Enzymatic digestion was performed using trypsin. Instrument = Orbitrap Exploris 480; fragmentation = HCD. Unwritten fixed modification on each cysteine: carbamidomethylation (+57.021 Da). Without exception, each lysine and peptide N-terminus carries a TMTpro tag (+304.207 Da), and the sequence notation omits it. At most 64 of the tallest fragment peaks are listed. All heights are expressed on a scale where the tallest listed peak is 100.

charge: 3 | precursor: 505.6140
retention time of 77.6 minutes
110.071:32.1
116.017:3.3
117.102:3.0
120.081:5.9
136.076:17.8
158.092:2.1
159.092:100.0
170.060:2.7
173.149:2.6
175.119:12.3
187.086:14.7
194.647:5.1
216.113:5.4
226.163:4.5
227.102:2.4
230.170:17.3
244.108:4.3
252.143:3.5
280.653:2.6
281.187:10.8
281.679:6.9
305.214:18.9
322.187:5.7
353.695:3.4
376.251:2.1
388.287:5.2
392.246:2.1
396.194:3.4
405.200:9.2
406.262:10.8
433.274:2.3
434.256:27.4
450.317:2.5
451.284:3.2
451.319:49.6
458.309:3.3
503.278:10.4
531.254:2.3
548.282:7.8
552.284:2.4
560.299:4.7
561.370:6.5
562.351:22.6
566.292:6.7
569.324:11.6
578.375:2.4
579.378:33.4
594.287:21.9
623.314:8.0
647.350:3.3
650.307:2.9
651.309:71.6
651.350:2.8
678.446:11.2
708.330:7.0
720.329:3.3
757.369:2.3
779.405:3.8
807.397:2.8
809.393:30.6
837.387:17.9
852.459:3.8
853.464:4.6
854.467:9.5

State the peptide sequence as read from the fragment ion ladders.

The precursor m/z of 505.6140 at charge 3+ translates to a neutral mass of 1513.820 Da.

The y-ion series, read from the C-terminus, with a start of 19.018 (water plus a proton):
y1 451.319: +432.301 = K(+304.21)
y2 579.378: +128.059 = Q
y3 678.446: +99.068 = V
Subtracting the last y ion from MH+: 836.38 = unidentified residues

b series, reading in from the N-terminus, initial value a proton (1.007):
b1 434.256: +433.249 = E with the terminal +304.21
b2 594.287: +160.031 = C(+57.02)
b3 651.309: +57.022 = G
b4 837.387: +186.078 = W
From the last b ion to the whole peptide (MH+, less water): 659.43 = unidentified residues

matched_peptide = ECGWVQK; calculated_mass = 1513.821 Da.

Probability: 0.99
Peak identities:
- y1, 451.319
- y1²⁺, 226.163
- y2, 579.378
- y3, 678.446
- b1, 434.256
- b2, 594.287
- b3, 651.309
- b4, 837.387
- y2-H2O, 561.370
- y2-NH3, 562.351
- y2-NH3²⁺, 281.679
- a1, 406.262
- a2, 566.292
- a3, 623.314
- a4, 809.393
- internal GW-CO, 216.113
- internal GW, 244.108
- Imm-W, 159.092
- tag ion, 305.214